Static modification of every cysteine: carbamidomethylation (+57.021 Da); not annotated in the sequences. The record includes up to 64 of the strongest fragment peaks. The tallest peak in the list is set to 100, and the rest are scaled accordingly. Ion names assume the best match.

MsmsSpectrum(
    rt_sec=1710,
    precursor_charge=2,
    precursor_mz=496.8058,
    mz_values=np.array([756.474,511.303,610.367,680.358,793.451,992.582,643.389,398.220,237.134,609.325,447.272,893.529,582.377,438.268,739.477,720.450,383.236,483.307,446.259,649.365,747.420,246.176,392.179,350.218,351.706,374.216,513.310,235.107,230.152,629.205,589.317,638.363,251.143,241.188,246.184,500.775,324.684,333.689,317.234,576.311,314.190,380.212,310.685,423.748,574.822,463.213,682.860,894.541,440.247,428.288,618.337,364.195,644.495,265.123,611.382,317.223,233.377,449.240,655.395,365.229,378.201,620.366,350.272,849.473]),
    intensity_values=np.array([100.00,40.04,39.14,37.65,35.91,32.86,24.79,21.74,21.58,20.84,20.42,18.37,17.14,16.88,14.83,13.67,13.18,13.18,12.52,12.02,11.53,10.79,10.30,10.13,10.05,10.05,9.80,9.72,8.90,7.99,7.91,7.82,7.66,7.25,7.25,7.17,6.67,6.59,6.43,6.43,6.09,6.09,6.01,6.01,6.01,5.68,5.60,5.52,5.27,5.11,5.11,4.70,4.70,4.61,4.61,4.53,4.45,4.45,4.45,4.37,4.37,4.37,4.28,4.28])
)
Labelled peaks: 237.134 [b2], 246.184 [y2], 350.218 [b3], 365.229 [y3-H2O], 374.216 [b6^2], 383.236 [y3], 423.748 [b7^2], 447.272 [y7^2], 511.303 [internal HLFL], 610.367 [b5], 643.389 [y5], 747.420 [b6], 756.474 [y6], 893.529 [y7]
Leading candidate: VHLFLHVK
Probability correct: 99%
Modifications: none; Calculated mass: 991.5967 Da; Precursor mass error: +0.3 ppm; Share of listed intensity explained: 40%; Bonds covered: 6 of 7; From protein: GTPase Era (era, B8H630); Protein positions: 288-295; Species: Caulobacter vibrioides

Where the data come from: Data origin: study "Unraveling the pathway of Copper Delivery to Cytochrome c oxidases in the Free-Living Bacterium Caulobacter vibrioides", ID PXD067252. Source species: Caulobacter vibrioides NA1000. Sample details: strain: NA1000; material: whole cells. Digestion protease: trypsin. Instrument = timsTOF Pro.